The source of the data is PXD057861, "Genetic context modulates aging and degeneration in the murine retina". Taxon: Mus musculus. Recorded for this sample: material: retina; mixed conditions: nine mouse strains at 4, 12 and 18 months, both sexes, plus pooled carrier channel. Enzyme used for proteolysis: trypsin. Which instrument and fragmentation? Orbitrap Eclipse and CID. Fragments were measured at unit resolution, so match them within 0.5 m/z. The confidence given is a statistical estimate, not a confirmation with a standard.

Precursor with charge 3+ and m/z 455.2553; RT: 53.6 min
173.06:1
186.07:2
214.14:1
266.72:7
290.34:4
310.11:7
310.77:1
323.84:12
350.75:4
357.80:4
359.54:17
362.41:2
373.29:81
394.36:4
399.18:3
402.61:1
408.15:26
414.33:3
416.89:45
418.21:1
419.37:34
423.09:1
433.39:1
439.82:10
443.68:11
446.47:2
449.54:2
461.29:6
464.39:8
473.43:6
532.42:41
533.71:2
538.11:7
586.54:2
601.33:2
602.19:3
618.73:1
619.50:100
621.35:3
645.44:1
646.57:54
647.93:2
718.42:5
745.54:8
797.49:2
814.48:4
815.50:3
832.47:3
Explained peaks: y2 = 290.34; b4^2+ = 323.84; y6^2+ = 359.54; b5^2+ = 373.29; b6-H2O^2+ or y7-H2O^2+ = 408.15; y7^2+ or b6^2+ = 416.89; y3 = 419.37; precursor-H2O^3+ = 449.54; b2 = 461.29; b7-H2O^2+ = 464.39; b7^2+ = 473.43; y4 = 532.42; b8^2+ = 538.11; y5 = 619.50; b4 = 646.57; y6 = 718.42; b5 = 745.54
Suggested sequence: (tmtpro)-GVANVSIEDR
Probability: 0.99
Modified residues: a TMTpro tag on the N-terminus
Calculated mass: 1362.7428 Da
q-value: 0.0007
Protein: Superoxide dismutase [Cu-Zn] (Sod1, P08228)
Species: Mus musculus
Cleavage: one end was not made by the enzyme
Order not shown by the fragments: G1-V2, A3-N4, D9-R10